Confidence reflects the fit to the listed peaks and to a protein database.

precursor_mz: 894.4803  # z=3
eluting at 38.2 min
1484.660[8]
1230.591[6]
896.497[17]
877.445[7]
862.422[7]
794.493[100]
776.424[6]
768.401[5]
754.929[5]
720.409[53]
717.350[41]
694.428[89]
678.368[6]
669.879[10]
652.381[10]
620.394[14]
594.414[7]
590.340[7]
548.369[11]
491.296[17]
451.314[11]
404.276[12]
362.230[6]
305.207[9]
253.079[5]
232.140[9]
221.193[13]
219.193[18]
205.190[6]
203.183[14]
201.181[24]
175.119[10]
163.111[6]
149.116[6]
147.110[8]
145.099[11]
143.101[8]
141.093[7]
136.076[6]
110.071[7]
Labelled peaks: 175.119 y1, 491.296 b3^2+, 669.879 b7^2+, 717.350 y6, 754.929 b9^2+, 1230.591 y11
Potential peptides:
* (+304.21)-K(+304.21)EDAQTGLGLDLDPEQTSR - very likely
PTMs: an iTRAQ 8-plex tag on the N-terminus and an iTRAQ 8-plex tag on K1
Formula: C99[13C]14H189N31[15N]2O41
Theoretical neutral mass: 2680.4129 Da
Mass error: +2.3 ppm
Matched intensity: 14%
Taxon: Penaeus vannamei
Precursor neutral mass: 2680.419 Da
Residues whose order the peaks leave open: K1-D3, A4-G7, L10-D13, P14-S18

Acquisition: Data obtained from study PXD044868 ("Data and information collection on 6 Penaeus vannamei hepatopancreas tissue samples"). Sample source (organism): Penaeus vannamei. Recorded for this sample: material: hepatopancreas; treatment: white spot syndrome virus infection; time: 12 h post infection. The digestion used trypsin. Measurements were performed with Q Exactive HF as the instrument.